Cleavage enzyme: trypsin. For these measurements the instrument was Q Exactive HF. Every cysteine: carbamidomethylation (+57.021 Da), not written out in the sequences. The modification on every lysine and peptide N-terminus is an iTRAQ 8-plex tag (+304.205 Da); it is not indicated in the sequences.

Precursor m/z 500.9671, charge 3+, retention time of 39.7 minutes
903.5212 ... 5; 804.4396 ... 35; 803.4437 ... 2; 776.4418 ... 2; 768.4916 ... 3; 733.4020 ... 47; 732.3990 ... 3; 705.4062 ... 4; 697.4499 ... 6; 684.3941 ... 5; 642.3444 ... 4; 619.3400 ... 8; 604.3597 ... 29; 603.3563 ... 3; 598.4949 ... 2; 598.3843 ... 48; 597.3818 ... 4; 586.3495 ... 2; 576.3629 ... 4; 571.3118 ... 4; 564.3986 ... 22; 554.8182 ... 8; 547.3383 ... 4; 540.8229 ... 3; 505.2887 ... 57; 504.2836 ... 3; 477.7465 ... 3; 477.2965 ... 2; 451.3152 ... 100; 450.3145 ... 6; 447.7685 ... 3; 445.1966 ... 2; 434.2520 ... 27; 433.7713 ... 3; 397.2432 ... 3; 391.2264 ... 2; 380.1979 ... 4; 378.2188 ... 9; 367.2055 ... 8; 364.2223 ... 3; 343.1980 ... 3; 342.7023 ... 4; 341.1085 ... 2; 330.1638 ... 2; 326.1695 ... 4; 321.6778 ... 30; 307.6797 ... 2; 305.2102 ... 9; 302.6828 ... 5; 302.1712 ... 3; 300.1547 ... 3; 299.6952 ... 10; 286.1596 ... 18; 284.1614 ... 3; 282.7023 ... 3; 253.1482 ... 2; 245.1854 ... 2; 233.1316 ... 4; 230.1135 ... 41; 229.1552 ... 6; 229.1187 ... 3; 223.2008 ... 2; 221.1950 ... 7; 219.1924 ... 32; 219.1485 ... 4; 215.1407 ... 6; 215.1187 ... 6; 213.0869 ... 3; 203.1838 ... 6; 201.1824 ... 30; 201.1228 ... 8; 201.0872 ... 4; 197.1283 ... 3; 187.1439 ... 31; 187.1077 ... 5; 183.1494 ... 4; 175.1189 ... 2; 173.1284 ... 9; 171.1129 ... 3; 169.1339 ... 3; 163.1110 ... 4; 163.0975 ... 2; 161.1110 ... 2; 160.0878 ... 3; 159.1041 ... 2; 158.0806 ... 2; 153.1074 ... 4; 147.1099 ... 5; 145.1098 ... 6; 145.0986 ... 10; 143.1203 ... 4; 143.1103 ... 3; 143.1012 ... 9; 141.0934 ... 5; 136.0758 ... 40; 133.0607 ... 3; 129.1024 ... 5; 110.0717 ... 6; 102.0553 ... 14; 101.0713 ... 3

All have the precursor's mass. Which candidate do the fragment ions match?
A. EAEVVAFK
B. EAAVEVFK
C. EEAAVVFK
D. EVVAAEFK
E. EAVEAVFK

Choose E, EAVEAVFK. b and y ions that find a matching peak: 8 for A, 8 for B, 7 for C, 6 for D and 11 for E.

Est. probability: 0.99
Annotation: 451.3152 -> y1, 598.3843 -> y2, 299.6952 -> y2(2+), 697.4499 -> y3, 768.4916 -> y4, 434.2520 -> b1, 505.2887 -> b2, 604.3597 -> b3, 733.4020 -> b4, 804.4396 -> b5, 903.5212 -> b6, 586.3495 -> b3-18, 477.2965 -> a2, 576.3629 -> a3, 705.4062 -> a4, 776.4418 -> a5, 300.1547 -> AVE internal, 102.0553 -> immonium E, 305.2102 -> intact tag